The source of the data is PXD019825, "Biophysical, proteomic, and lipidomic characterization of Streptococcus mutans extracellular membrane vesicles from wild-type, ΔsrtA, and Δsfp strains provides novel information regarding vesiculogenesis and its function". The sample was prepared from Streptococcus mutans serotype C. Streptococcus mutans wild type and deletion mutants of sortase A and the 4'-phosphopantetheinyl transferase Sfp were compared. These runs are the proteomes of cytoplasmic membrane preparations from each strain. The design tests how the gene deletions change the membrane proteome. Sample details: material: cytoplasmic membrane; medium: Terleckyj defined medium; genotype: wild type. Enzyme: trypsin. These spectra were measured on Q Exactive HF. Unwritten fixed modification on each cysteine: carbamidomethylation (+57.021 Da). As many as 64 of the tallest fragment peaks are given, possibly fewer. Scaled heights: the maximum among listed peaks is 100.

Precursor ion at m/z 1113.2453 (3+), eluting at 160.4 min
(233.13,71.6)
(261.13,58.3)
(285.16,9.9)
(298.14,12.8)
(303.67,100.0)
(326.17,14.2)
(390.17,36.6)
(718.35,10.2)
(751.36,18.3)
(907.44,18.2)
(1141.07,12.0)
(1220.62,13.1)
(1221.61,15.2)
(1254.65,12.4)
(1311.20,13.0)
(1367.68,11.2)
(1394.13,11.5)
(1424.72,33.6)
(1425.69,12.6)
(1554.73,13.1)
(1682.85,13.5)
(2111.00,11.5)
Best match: M[Oxidation]LETNLLNLGILDTVKEGFAELGVNFEDVK
Probability correct: 90%
Alternatives: none
Precursor mass error: -0.7 ppm
Explained intensity: 59%
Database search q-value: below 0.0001
Protein: Alpha-1,4 glucan phosphorylase (IGS65_001035, A0AAX1K3M9)
Protein positions: 75-104
Species: Streptococcus mutans
Neutral mass: 3336.714 Da
Fragment assignments: {"751.36": "y6", "907.44": "y8 +GV", "1220.62": "y11 +AEL", "1367.68": "y12 +F", "1424.72": "y13 +G", "261.13": "b2 +M[Oxidation]L", "390.17": "b3 +E", "718.35": "b6 +TNL", "326.17": "b3-CH4SO", "233.13": "a2", "285.16": "internal NLG", "1221.61": "y11 13C"}